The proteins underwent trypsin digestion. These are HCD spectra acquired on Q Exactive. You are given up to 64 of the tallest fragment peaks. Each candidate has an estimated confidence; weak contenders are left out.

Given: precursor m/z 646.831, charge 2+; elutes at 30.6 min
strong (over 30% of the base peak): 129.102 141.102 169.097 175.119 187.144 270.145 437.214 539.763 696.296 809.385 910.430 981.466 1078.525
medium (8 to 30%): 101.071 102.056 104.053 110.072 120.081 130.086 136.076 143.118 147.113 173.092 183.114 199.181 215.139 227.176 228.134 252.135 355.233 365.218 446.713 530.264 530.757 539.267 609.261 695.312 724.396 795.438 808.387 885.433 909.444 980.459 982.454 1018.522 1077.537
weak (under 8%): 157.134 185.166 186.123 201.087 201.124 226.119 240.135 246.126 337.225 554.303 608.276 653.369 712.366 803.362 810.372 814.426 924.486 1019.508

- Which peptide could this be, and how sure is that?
  TIPATISGN[+0.9840]FDR (very high)

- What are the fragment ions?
    175.119 y1
  437.214 y3
  609.261 y5
  696.296 y6
  809.385 y7
  910.430 y8
  981.466 y9
  1078.525 y10
  539.763 y10^2+
  215.139 b2
  446.713 y8-H2O^2+
  530.757 y10-H2O^2+
  365.218 b4-H2O
  187.144 a2
  141.102 int. PA-CO
  169.097 int. PA
  173.092 int. AT
  183.114 int. IS-H2O
  201.124 int. IS
  252.135 int. PAT-H2O
  270.145 int. PAT
  120.081 immonium F

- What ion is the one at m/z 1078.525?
  m/z: 1078.525 | Ion: y10 | Description: the last 10 residues (PATISGNFDR), charge 1+

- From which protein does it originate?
  Pyruvate, phosphate dikinase (ppdK, B0MAG9, Anaerostipes caccae), residues 512 to 523.

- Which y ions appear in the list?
  y1, y3, y5, y6, y7, y8, y9 and y10.